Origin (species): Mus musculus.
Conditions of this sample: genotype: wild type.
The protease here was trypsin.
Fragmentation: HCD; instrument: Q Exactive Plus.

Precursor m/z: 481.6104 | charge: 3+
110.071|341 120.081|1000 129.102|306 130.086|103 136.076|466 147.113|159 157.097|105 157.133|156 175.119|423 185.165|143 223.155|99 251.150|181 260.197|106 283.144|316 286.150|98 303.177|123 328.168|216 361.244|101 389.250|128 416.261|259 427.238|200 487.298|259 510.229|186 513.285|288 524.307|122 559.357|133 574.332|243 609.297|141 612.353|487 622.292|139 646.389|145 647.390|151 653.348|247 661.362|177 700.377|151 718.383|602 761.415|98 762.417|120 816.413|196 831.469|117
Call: [Carbamidomethyl]-KPMVVLGSSALQR
Conf.: 35%
Competing matches: KPM[Carbamidomethyl]VVLGSSALQR (15%); K[Carbamidomethyl]PMVVLGSSALQR (10%)
The doubt is over which residue is modified.
Fragment annotation, assuming the first:
ion	m/z
y1+	175.119
y2-NH3+	286.150
y2+	303.177
PMV internal	328.168
y3+	416.261
PMVV internal	427.238
y4+	487.298
b4+	513.285
y5+	574.332
b5+	612.353
y6+	661.362
y7-H2O+	700.377
y7+	718.383
y8+	831.469